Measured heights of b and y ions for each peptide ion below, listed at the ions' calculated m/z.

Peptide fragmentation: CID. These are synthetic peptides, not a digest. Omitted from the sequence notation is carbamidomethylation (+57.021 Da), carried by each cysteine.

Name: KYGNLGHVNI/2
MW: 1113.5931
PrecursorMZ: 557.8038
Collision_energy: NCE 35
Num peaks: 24
246.1448 13 y2
270.1505 1 y5++
292.1656 2 b2
317.1714 1 b6++
345.2133 4 y3
349.1870 1 b3
383.7140 1 y7++
385.7008 18 b7++
412.2247 2 y8++
435.2350 15 b8++
463.2299 2 b4
482.2722 7 y4
492.2565 100 b9++
493.7563 3 y9++
539.2936 12 y5
576.3140 5 b5
633.3355 3 b6
652.3777 4 y6
766.4206 1 y7
770.3944 22 b7
823.4421 12 y8
869.4628 38 b8
983.5057 1 b9
986.5054 37 y9

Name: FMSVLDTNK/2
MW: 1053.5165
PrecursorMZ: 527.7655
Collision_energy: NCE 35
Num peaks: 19
239.1188 1 y4++
261.1557 1 y2
279.1162 21 b2
295.6609 1 y5++
345.1951 1 y6++
362.2034 4 y3
366.1482 5 b3
388.7111 1 y7++
454.2313 2 y8++
465.2166 3 b4
477.2303 12 y4
578.3007 3 b5
590.3144 24 y5
689.3828 10 y6
693.3276 3 b6
776.4149 100 y7
794.3753 1 b7
907.4553 3 y8
908.4182 1 b8

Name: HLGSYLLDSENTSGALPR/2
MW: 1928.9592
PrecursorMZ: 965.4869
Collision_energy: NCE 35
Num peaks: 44
272.1717 3 y2
308.1717 2 b3
385.2558 7 y3
395.2037 2 b4
456.2929 2 y4
513.3143 8 y5
516.2595 2 y10++
558.2671 9 b5
558.2720 9 b10++
600.3464 11 y6
615.2935 1 b11++
630.3149 1 y12++
665.8173 1 b12++
671.3511 27 b6
701.3940 10 y7
709.3333 1 b13++
737.8441 1 b14++
768.3887 1 y14++
773.3626 1 b15++
784.4352 32 b7
811.9047 1 y15++
815.4370 25 y8
840.4154 1 y16++
878.4310 1 b17++
896.9574 7 y17++
899.4622 62 b8
944.4796 14 y9
986.4942 5 b9
1031.5116 100 y10
1115.5367 13 b10
1146.5386 82 y11
1229.5797 7 b11
1259.6227 68 y12
1330.6273 7 b12
1372.7067 43 y13
1417.6594 5 b13
1474.6809 2 b14
1535.7700 15 y14
1545.7180 13 b15
1622.8020 14 y15
1658.8020 24 b16
1679.8235 92 y16
1755.8549 2 b17
1792.9076 6 y17

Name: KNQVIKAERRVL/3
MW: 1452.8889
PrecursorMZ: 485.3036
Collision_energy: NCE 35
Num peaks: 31
186.1055 1 b3++
194.1394 1 y3++
231.1703 1 y2
243.1452 1 b2
272.1899 6 y4++
292.1818 1 b5++
356.2292 1 b6++
371.2037 1 b3
372.2298 1 y6++
387.2714 1 y3
436.2773 7 y7++
456.2691 1 b8++
470.2722 2 b4
492.8193 2 y8++
534.3196 1 b9++
542.3535 10 y9++
543.3726 3 y4
583.3562 1 b5
606.3828 15 y10++
612.3702 1 b10++
661.9044 6 b11++
663.4042 100 y11++
672.4152 1 y5
711.4512 1 b6
743.4523 1 y6
782.4883 1 b7
871.5472 1 y7
911.5309 1 b8
984.6313 1 y8
1067.6320 1 b9
1083.6997 1 y9

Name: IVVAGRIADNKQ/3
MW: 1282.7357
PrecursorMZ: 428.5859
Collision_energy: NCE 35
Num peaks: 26
147.0764 1 y1
213.1598 16 b2
275.1714 1 y2
288.1428 1 y5++
298.6976 1 b6++
312.2282 2 b3
355.2396 1 b7++
383.2653 1 b4
389.2143 2 y3
390.7581 1 b8++
422.7354 1 y7++
448.2716 1 b9++
451.2462 8 y8++
486.7647 15 y9++
504.2412 1 y4
505.2931 1 b10++
536.2989 100 y10++
569.3406 1 b11++
575.2784 1 y5
585.8331 7 y11++
596.3879 1 b6
688.3624 1 y6
709.4719 1 b7
780.5090 1 b8
895.5359 1 b9
1009.5789 1 b10

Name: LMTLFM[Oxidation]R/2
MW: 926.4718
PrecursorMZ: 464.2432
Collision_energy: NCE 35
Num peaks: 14
175.1190 2 y1
245.1318 24 b2
291.6570 1 y4++
322.1544 3 y2
342.1809 4 y5++
346.1795 8 b3
407.7011 3 y6++
459.2636 1 b4
469.2228 6 y3
582.3068 11 y4
606.3320 1 b5
683.3545 100 y5
753.3674 1 b6
814.3950 4 y6

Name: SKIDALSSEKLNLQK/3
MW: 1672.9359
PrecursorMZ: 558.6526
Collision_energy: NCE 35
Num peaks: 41
165.1128 1 b3++
194.6314 1 y3++
216.1343 36 b2
222.6263 1 b4++
258.1448 5 b5++
275.1714 3 y2
314.6869 1 b6++
329.2183 19 b3
358.2029 1 b7++
372.2423 7 y6++
388.2554 5 y3
401.7189 1 b8++
436.7636 1 y7++
444.2453 11 b4
466.2402 2 b9++
502.2984 16 y4
515.2824 11 b5
523.7957 14 y9++
530.2877 31 b10++
586.8297 5 b11++
615.8563 61 y11++
628.3665 14 b6
643.8512 6 b12++
673.3698 100 y12++
700.3932 4 b13++
715.3985 8 b7
743.4774 12 y6
764.4225 20 b14++
793.9592 2 y14++
802.4305 2 b8
872.5200 5 y7
931.4731 7 b9
959.5520 8 y8
1046.5841 11 y9
1059.5681 2 b10
1159.6681 1 y10
1172.6521 1 b11
1230.7052 1 y11
1286.6951 1 b12
1345.7322 1 y12
1399.7792 1 b13

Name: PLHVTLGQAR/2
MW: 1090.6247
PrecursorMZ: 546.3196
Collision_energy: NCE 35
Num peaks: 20
175.1190 8 y1
211.1441 2 b2
246.1561 2 y2
331.2052 1 b6++
348.2030 15 b3
374.2146 3 y3
423.7452 2 b8++
431.2361 21 y4
441.2512 100 y8++
447.2714 18 b4
459.2638 1 b9++
497.7932 8 y9++
645.3679 49 y6
661.4032 11 b6
718.4246 4 b7
744.4363 36 y7
846.4832 7 b8
881.4952 10 y8
917.5203 4 b9
994.5792 2 y9

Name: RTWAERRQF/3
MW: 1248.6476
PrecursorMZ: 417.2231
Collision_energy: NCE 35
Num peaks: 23
166.0863 2 y1
222.6213 1 b3++
258.1399 1 b4++
258.1561 1 b2
294.1448 1 y2
303.6772 25 y4++
322.6612 1 b5++
368.1985 100 y5++
400.7117 2 b6++
444.2354 2 b3
450.2459 1 y3
478.7623 4 b7++
496.7567 3 y7++
515.2725 3 b4
547.2805 6 y8++
606.3470 1 y4
644.3151 8 b5
735.3896 1 y5
800.4162 1 b6
806.4268 1 y6
956.5173 1 b7
992.5061 1 y7
1093.5537 1 y8

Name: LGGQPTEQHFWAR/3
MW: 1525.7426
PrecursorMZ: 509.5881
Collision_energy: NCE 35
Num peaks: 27
171.1128 4 b2
175.1190 1 y1
228.1343 1 b3
246.1561 4 y2
290.1555 1 y4++
356.1928 15 b4
358.6850 1 y5++
422.7143 1 y6++
432.2354 2 y3
453.2456 4 b5
474.7303 2 b9++
487.2356 3 y7++
537.7594 1 y8++
548.2645 1 b10++
554.2933 1 b6
579.3038 3 y4
586.2858 100 y9++
650.3151 2 y10++
678.8258 29 y11++
683.3359 1 b7
707.3365 43 y12++
716.3627 1 y5
811.3945 1 b8
844.4213 1 y6
948.4534 1 b9
973.4639 1 y7
1074.5116 1 y8

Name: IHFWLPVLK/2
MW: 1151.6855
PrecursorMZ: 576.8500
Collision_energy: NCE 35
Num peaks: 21
251.1503 37 b2
260.1969 1 y2
285.2047 1 y5++
349.1947 1 b5++
359.2653 1 y3
397.7210 1 b6++
398.2187 22 b3
447.2552 1 b7++
451.7786 1 y7++
456.3181 10 y4
503.7973 1 b8++
520.3080 41 y8++
569.4021 6 y5
584.2980 2 b4
697.3820 8 b5
755.4814 28 y6
794.4348 1 b6
893.5032 3 b7
902.5499 100 y7
1006.5873 4 b8
1039.6088 1 y8

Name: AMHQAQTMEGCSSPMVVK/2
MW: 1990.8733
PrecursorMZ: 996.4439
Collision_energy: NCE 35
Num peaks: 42
340.1438 17 b3
345.2496 6 y3
468.2024 26 b4
476.2901 2 y4
539.2395 36 b5
543.2288 1 b10++
547.2545 1 y10++
573.3429 56 y5
612.7747 1 y11++
623.2441 1 b11++
660.3749 21 y6
663.2985 2 y12++
667.2980 46 b6
710.2761 2 b13++
727.3278 2 y13++
747.4069 29 y7
758.8025 2 b14++
768.3458 30 b7
824.3228 5 b15++
826.8757 15 y15++
873.8569 16 b16++
899.3862 41 b8
907.4376 19 y8
923.3912 26 b17++
960.9254 12 y17++
964.4590 99 y9
1028.4288 67 b9
1085.4503 12 b10
1093.5016 73 y10
1224.5421 64 y11
1245.4810 25 b11
1325.5898 100 y12
1332.5129 14 b12
1419.5449 40 b13
1453.6484 49 y13
1516.5978 1 b14
1524.6855 93 y14
1647.6382 12 b15
1652.7440 34 y15
1746.7067 26 b16
1789.8030 1 y16
1845.7750 7 b17

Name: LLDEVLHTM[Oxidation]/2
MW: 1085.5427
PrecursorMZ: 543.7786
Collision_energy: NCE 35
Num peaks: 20
166.0532 1 y1
227.1754 22 b2
259.1256 1 y4++
267.1009 5 y2
342.2024 7 b3
373.1811 1 y6++
404.1598 19 y3
430.6945 2 y7++
461.2556 1 b8++
471.2449 5 b4
487.2366 5 y8++
517.2439 21 y4
570.3134 11 b5
616.3123 11 y5
683.3974 9 b6
745.3549 11 y6
820.4564 7 b7
860.3818 100 y7
921.5040 2 b8
973.4659 4 y8